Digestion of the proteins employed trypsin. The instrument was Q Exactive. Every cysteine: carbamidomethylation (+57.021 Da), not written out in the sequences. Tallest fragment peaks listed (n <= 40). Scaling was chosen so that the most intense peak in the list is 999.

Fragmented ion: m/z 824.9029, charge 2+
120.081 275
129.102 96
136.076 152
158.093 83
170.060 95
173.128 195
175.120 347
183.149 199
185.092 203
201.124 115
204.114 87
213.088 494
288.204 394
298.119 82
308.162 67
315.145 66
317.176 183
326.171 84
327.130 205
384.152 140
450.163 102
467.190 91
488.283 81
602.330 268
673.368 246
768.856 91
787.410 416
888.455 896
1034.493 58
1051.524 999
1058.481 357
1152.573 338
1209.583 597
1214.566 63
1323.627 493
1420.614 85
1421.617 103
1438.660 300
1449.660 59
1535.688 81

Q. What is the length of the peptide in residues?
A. Peptide length = 15 residues.

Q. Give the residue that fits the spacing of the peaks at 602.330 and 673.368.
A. Subtraction gives 71.038, which matches the residue mass of alanine (A) (71.037).

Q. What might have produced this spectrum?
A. LPDNGTYTNANAELR - very strong, 99%

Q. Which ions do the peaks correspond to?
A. 175.120 is y1 +R, 288.204 is y2 +L, 488.283 is y4 +AE, 602.330 is y5 +N, 673.368 is y6 +A, 787.410 is y7 +N, 888.455 is y8 +T, 1051.524 is y9 +Y, 1152.573 is y10 +T, 1209.583 is y11 +G, 1323.627 is y12 +N, 1438.660 is y13 +D, 1535.688 is y14 +P, 326.171 is b3 +LPD, 158.093 is y1-NH3, 1034.493 is y9-NH3, 1421.617 is y13-NH3, 308.162 is b3-H2O, 1214.566 is b12-H2O, 183.149 is a2, 185.092 is int. PD-CO, 213.088 is int. PD, 327.130 is int. PDN, 384.152 is int. PDNG, 136.076 is Imm-Y

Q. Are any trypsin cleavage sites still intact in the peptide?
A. None present.

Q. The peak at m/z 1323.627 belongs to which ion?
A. The ion y12 accounts for m/z 1323.627: the last 12 residues (NGTYTNANAELR), charge 1+.

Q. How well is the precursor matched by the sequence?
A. Calculated m/z 824.8999 implies an error of +3.6 ppm.